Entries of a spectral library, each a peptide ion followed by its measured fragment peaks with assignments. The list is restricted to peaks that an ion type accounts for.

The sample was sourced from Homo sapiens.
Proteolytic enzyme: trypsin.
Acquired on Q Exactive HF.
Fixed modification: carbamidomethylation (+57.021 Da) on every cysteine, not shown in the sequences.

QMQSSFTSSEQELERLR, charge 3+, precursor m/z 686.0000
[101.071,0.46](a1) [120.081,0.25](F immonium) [175.119,0.66](y1) [288.201,0.16](y2) [371.137,0.17](b3-NH3) [472.270,0.20](y7++) [623.823,0.50](y10++) [674.334,0.56](y11++) [679.991,0.76](parent-H2O+++) [747.879,0.73](y12++)
[791.392,0.65](y13++) [834.912,1.00](y14++) [890.422,0.62](y15-NH3++) [898.939,0.63](y15++) [964.451,0.22](y16++)
Probability correct: 99%

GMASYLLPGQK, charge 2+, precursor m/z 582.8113
[101.071,0.10](Q immonium) [129.102,0.51](y1-H2O) [136.076,0.54](Y immonium) [161.074,0.23](a2) [189.069,0.24](b2) [275.169,0.11](y2) [429.245,1.00](y4) [542.330,0.13](y5) [655.417,0.14](y6) [818.473,0.12](y7)
Probability correct: 90%

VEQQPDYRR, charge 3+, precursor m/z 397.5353
[101.071,0.30](Q immonium) [102.055,0.25](E immonium) [112.087,0.09](R-NH3 immonium) [136.075,0.23](Y immonium) [175.119,0.74](y1) [201.123,0.57](a2) [229.118,0.10](b2) [247.646,1.00](y3++) [353.686,0.23](y5++) [357.176,0.07](b3)
[409.201,0.12](y6-NH3++) [417.710,0.07](y6++) [472.739,0.21](y7-H2O++) [473.231,0.36](y7-NH3++) [477.257,0.06](y3-NH3) [481.745,0.36](y7++) [494.282,0.20](y3) [537.258,0.25](y8-H2O++) [546.265,0.58](y8++) [688.354,0.07](y5-H2O)
[689.341,0.36](y5-NH3) [706.357,0.21](y5)
Probability correct: 99%